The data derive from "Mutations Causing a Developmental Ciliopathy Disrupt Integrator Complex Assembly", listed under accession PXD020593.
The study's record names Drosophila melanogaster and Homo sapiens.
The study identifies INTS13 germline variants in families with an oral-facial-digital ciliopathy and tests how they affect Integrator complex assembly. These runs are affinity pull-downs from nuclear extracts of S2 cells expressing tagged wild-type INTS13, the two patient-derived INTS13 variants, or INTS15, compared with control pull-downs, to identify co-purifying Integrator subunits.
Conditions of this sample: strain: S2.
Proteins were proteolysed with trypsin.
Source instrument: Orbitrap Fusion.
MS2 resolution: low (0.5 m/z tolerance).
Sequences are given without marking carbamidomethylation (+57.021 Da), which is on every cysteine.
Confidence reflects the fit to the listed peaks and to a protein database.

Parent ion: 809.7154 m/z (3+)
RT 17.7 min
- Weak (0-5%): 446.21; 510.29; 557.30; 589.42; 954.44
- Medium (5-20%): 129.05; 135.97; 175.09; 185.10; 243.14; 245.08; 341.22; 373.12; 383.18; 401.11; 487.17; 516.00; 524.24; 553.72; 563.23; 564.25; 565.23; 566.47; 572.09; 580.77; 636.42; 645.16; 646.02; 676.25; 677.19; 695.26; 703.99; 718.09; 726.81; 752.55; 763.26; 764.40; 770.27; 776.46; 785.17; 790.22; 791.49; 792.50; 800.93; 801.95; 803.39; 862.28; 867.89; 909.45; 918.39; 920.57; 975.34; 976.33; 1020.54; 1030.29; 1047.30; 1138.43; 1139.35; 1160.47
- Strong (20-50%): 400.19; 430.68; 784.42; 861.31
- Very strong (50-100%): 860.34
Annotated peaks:
129.05 b2++
135.97 Imm-Y
175.09 y1
383.18 y3-NH3
400.19 y3
401.11 y3 M+1
430.68 b11+++ or y7++
524.24 b9++
563.23 y4
564.25 y4 M+1
580.77 b10++
645.16 b11++
676.25 y5
677.19 y5 M+1
726.81 b12++
763.26 y6
764.40 y6 M+1
784.42 b13++
785.17 b7-H2O
803.39 b7
860.34 y7
861.31 y7 M+1
918.39 b8
975.34 y8
976.33 y8 M+1
1030.29 b9-NH3
1047.30 b9
1138.43 y9
1139.35 y9 M+1
1160.47 b10
Candidates, best first:
#1 KKESNSEDELEYDPSLYPQR [confident, 99%]
Modified residues: none; Formula: C104H159N27O40; Observed mass: 2426.124 Da